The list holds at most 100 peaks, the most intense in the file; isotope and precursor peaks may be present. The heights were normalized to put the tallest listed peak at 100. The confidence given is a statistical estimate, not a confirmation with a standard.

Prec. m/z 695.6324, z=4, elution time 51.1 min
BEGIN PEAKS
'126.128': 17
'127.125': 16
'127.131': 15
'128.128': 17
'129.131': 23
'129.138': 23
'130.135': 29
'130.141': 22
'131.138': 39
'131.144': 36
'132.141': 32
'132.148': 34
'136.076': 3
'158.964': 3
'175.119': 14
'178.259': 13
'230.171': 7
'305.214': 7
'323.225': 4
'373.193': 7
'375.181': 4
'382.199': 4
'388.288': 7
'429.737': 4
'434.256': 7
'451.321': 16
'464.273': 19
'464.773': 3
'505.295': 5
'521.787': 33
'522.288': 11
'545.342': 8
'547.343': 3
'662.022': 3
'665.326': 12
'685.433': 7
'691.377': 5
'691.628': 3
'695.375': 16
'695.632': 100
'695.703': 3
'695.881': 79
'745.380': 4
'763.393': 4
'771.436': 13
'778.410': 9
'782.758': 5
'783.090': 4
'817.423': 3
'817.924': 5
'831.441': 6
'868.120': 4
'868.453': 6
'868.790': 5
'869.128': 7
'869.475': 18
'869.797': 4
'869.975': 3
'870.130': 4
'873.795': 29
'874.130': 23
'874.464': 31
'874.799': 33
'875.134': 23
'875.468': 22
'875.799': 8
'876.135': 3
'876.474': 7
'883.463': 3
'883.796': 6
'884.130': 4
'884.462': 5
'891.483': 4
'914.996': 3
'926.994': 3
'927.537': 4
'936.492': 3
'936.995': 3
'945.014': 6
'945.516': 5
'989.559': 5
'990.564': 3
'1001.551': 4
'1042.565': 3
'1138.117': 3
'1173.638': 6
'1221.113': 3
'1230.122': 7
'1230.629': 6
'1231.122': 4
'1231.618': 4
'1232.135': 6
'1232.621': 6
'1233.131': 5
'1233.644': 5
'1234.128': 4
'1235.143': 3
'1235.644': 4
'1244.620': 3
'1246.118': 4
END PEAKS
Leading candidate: (tmtpro)-EAC(cam)IINANK(tmtpro)DDRPEGLSLR (prob. 0.99)
PTMs: a TMTpro tag on the N-terminus, carbamidomethylation on C3 and a TMTpro tag on K9 | Elemental formula: C105[13C]14H201N31[15N]4O38S | Precursor mass error: +2.2 ppm | Share of listed intensity explained: 62% | Bonds covered: 11 of 18 | Protein match: Afamin (Afm, O89020) | Position in protein: 311-329 | Observed mass: 2778.500 Da
What each peak is:
- 126.13: reporter
- 127.13: reporter
- 127.13: reporter
- 128.13: reporter
- 129.13: reporter
- 129.14: reporter
- 130.14: reporter
- 130.14: reporter
- 131.14: reporter
- 131.14: reporter
- 132.14: reporter
- 132.15: reporter
- 175.12: y1+
- 305.21: intact tag
- 434.26: b1+
- 464.27: y8++
- 464.77: y8++ 13C
- 505.30: b2+
- 521.79: y9++
- 522.29: y9++ 13C
- 545.34: y5+
- 665.33: b3+
- 691.38: prec-NH3++++
- 691.63: prec-NH3++++ 13C
- 695.63: prec++++
- 695.88: prec++++ 13C
- 771.44: y7+
- 778.41: b4+
- 782.76: y18+++
- 783.09: y18+++ 13C
- 831.44: b17+++
- 869.48: b10++
- 869.98: b10++ 13C
- 926.99: b11++
- 927.54: y8+
- 936.49: y14-NH3++
- 937.00: y14-NH3++ 13C
- 945.01: y14++
- 945.52: y14++ 13C
- 1001.55: y15++
- 1042.57: y9+
- 1138.12: y17++
- 1173.64: y18++

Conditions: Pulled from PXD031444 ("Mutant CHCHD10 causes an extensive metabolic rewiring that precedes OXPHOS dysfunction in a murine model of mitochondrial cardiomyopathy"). Taxonomy: Mus musculus. Sample details: material: heart. Protease used: trypsin. Fragmentation was carried out by HCD, with Orbitrap Fusion Lumos as the instrument.